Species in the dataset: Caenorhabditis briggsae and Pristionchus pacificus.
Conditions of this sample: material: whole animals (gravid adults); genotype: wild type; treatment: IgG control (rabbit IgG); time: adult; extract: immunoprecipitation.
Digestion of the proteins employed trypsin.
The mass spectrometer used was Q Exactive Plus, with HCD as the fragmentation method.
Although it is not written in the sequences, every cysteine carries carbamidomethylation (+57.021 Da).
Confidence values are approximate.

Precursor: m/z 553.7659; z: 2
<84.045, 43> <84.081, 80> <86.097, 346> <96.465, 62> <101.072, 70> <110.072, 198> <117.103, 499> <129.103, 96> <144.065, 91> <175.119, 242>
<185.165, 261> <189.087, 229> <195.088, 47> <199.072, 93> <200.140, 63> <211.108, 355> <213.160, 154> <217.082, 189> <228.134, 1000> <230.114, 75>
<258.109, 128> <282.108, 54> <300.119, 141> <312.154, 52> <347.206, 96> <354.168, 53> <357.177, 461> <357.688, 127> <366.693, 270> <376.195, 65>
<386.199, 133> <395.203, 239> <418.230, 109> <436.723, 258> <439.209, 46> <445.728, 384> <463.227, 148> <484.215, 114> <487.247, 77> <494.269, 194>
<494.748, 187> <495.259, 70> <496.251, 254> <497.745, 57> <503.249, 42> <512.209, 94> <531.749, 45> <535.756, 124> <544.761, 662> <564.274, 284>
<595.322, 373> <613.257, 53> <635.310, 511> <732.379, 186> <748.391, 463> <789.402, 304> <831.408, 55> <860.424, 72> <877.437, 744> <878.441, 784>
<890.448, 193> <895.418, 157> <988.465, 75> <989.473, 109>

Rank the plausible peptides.
DTTGHTFATR
Confidence: 99%
Other contenders: none

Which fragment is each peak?
y1 175.12
y3 347.21
y4 494.27
y5 595.32
y6 732.38
y6^2 366.69
y7 789.40
y7^2 395.20
y8 890.45
y8^2 445.73
y9^2 496.25
b2 217.08
b5 512.21
b6 613.26
y6-H2O^2 357.69
y7-H2O^2 386.20
y8-H2O^2 436.72
y9-H2O^2 487.25
b2-H2O 199.07
b3-H2O 300.12
a2 189.09
a5 484.22
prec-H2O^2 544.76
imm. H 110.07

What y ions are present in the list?
y1, y3, y4, y5, y6, y7, y8 and y9.

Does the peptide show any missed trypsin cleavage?
None present.